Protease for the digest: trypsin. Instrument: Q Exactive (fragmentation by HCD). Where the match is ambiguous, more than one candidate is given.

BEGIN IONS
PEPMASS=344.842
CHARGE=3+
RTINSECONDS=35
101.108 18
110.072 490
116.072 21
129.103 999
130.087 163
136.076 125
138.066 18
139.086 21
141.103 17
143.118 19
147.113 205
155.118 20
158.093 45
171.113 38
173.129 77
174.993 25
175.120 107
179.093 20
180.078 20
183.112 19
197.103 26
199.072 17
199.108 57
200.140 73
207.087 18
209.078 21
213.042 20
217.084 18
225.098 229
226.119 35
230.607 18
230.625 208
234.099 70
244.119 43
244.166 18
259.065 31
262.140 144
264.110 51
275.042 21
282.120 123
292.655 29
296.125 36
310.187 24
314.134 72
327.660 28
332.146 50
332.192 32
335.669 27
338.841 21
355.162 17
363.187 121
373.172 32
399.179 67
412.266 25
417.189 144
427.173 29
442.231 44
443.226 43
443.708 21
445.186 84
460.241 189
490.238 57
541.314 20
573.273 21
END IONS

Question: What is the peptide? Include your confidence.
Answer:
#1 HSGYKPTDK - almost certain, 99%

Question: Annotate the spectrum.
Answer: 101.108: K immonium, 110.072: H immonium, 129.103: y1-H2O+, 130.087: y1-NH3+, 136.076: Y immonium, 147.113: y1+, 171.113: PT-CO internal, 197.103: a2+, 199.072: TD-H2O internal, 199.108: PT internal, 207.087: b2-H2O+, 217.084: TD internal, 225.098: b2+, 230.625: y4++, 262.140: y2+, 264.110: b3-H2O+, 282.120: b3+, 296.125: PTD-H2O internal, 314.134: PTD internal, 335.669: b6++, 338.841: p-H2O+++, 363.187: y3+, 417.189: a4+, 427.173: b4-H2O+, 442.231: y4-H2O+, 443.708: b8++, 445.186: b4+, 460.241: y4+, 573.273: b5+

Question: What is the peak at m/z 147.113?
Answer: m/z 147.113 = y1+; the last residue (K), charge 1+.

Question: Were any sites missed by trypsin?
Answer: No site was missed.

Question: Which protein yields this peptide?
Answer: creatine kinase (ckm2, B5DGP0), residues 97 to 105; the same sequence is also encoded elsewhere (other genes: 1).